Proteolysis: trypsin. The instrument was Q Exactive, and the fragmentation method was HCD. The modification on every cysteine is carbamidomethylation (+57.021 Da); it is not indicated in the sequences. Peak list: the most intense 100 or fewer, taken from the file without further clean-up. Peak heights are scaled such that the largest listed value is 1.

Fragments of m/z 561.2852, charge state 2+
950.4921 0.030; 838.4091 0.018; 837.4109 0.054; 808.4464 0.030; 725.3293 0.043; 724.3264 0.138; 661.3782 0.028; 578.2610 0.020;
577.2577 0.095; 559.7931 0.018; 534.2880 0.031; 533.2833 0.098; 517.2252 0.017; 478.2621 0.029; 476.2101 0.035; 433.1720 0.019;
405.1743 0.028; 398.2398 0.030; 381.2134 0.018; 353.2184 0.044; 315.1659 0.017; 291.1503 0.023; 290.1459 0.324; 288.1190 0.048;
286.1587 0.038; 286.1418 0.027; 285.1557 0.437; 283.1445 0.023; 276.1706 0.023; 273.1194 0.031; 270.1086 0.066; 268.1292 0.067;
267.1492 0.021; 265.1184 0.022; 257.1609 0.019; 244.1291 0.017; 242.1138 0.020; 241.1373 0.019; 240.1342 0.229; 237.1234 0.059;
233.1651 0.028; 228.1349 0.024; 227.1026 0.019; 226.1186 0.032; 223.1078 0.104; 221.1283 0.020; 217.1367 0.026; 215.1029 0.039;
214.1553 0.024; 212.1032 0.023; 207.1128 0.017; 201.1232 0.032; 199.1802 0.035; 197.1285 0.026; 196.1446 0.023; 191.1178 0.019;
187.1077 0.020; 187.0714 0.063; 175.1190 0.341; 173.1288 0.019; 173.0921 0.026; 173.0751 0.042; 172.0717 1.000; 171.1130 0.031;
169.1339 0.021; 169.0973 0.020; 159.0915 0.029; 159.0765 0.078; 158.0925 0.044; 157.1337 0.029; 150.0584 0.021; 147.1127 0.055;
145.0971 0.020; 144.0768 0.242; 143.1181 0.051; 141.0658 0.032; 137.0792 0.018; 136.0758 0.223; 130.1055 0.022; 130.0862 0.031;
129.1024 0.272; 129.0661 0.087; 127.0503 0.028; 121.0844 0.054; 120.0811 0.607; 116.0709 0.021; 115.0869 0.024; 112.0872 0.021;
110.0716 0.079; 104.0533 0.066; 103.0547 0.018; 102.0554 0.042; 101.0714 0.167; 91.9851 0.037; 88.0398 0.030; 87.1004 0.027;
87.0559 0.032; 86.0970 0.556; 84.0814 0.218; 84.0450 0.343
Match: [Carbamyl]-QLLFTADDR - medium, 80%
Measured neutral mass: 1120.556 Da
Peak labels: [(172.0717, "b1"), (120.0811, "imm. F"), (86.0970, "imm. L/I"), (285.1557, "b2"), (84.0450, "imm. Q-NH3"), (175.1190, "y1"), (290.1459, "y2"), (144.0768, "a1"), (101.0714, "imm. Q"), (724.3264, "y6"), (577.2577, "y5"), (159.0765, "internal-AD-CO"), (268.1292, "b2-NH3"), (270.1086, "internal-TAD-H2O"), (187.0714, "internal-AD"), (837.4109, "y7"), (121.0844, "imm. F 13C"), (288.1190, "internal-TAD"), (158.0925, "y1-NH3"), (725.3293, "y6 13C"), (173.0751, "b1 13C"), (286.1587, "b2 13C"), (476.2101, "y4"), (273.1194, "y2-NH3"), (88.0398, "imm. D"), (950.4921, "y8"), (398.2398, "b3"), (405.1743, "y3"), (87.1004, "imm. L/I 13C"), (173.0921, "internal-TA"), (291.1503, "y2 13C"), (112.0872, "imm. R-NH3"), (145.0971, "internal-TA-CO"), (578.2610, "y5 13C"), (257.1609, "a2"), (838.4091, "y7 13C"), (381.2134, "b3-NH3")]